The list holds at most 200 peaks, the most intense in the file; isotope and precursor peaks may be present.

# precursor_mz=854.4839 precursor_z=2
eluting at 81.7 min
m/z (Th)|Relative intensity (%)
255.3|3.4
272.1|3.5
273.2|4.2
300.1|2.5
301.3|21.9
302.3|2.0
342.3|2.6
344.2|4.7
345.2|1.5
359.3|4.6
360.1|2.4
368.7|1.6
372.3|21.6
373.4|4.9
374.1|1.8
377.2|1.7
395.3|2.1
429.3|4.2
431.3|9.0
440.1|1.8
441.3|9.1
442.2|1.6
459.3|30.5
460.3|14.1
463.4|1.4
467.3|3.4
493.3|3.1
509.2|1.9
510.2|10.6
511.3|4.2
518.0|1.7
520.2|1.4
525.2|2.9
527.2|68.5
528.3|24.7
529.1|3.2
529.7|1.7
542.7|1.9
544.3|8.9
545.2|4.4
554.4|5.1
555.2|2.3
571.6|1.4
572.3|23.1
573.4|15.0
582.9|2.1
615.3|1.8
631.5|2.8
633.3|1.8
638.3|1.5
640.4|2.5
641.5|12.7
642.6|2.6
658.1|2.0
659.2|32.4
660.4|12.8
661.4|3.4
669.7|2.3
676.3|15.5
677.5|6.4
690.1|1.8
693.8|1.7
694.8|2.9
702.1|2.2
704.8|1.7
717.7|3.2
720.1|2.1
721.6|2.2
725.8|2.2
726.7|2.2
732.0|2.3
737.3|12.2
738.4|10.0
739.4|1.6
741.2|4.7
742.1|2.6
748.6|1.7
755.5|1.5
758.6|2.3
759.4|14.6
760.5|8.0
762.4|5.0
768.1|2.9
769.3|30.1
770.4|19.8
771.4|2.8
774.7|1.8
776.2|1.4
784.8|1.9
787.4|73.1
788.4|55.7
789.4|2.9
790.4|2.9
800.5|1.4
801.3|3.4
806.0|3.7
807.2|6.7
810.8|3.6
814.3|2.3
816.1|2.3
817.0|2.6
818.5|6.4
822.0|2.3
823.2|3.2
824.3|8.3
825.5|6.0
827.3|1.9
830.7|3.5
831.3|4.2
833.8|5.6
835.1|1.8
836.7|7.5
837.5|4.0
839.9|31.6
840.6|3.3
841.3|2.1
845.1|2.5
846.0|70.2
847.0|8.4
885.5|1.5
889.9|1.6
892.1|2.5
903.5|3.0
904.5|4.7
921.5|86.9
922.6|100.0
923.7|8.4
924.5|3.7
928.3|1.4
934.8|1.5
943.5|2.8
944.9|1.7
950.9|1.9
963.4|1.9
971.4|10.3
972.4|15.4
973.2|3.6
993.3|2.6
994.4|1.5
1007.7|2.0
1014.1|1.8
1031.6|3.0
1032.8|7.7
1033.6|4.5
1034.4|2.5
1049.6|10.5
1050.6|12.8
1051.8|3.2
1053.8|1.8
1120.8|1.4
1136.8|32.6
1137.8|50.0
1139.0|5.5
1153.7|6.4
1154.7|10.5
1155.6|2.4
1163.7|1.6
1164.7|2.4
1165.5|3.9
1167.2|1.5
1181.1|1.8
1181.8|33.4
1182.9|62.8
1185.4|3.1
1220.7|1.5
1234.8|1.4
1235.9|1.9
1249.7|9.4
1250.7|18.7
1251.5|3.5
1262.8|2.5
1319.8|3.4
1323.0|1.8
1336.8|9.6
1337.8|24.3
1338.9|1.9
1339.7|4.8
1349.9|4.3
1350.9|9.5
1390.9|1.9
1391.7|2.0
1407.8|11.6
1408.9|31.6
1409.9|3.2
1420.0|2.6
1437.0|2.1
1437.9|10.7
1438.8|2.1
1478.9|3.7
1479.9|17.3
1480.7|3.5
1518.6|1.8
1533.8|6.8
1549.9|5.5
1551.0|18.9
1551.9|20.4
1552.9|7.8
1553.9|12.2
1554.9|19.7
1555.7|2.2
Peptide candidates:
* [TMT6plex]-AASLSQPSPIPASPR (very strong)
Modifications: a TMT 6/10/11-plex tag on the N-terminus | Calculated monoisotopic mass: 1706.9518 Da | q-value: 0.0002 | Protein match: Uncharacterized protein (PAPYR_113, A0ABQ8V1E3) | Protein positions: 1040-1054 | Species: Paratrimastix pyriformis | Measured neutral mass: 1706.953 Da
Annotated peaks:
| m/z | ion |
|---|---|
| 272.1 | y_2 |
| 359.3 | y_3 |
| 527.2 | y_5 |
| 640.4 | y_6 |
| 737.3 | y_7 |
| 824.3 | y_8 |
| 921.5 | y_9 |
| 1049.6 | y_10 |
| 1136.8 | y_11 |
| 1249.7 | y_12 |
| 1336.8 | y_13 |
| 1407.8 | y_14 |
| 301.3 | b_1 |
| 372.3 | b_2 |
| 459.3 | b_3 |
| 572.3 | b_4 |
| 659.2 | b_5 |
| 787.4 | b_6 |
| 971.4 | b_8 |
| 1181.8 | b_10 |
| 1349.9 | b_12 |
| 1533.8 | b_14 |
| 510.2 | y_5-NH3 |
| 903.5 | y_9-H2O |
| 904.5 | y_9-NH3 |
| 1031.6 | y_10-H2O |
| 441.3 | b_3-H2O |
| 554.4 | b_4-H2O |
| 641.5 | b_5-H2O |
| 769.3 | b_6-H2O |
| 1050.6 | b_9-H2O |
| 1164.7 | b_10-NH3 |
| 273.2 | a_1 |
| 344.2 | a_2 |
| 431.3 | a_3 |
| 544.3 | a_4 |
| 759.4 | a_6 |
| 1250.7 | a_11 |
| 373.4 | b_2 iso1 |
| 442.2 | b_3-H2O iso1 |
| 511.3 | y_5-NH3 iso1 |
| 528.3 | y_5 iso1 |
| 555.2 | b_4-H2O iso1 |
| 642.6 | b_5-H2O iso1 |
| 660.4 | b_5 iso1 |
| 1051.8 | b_9-H2O iso1 |

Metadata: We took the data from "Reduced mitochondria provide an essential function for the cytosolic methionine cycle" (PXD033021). Biological source: Paratrimastix pyriformis. Sample details: material: cells; tmt channels: differential centrifugation subcellular fractions (LOPIT). Digest: trypsin. Spectra from Orbitrap Fusion, fragmentation method CID. Fragment m/z values are accurate only to about 0.5.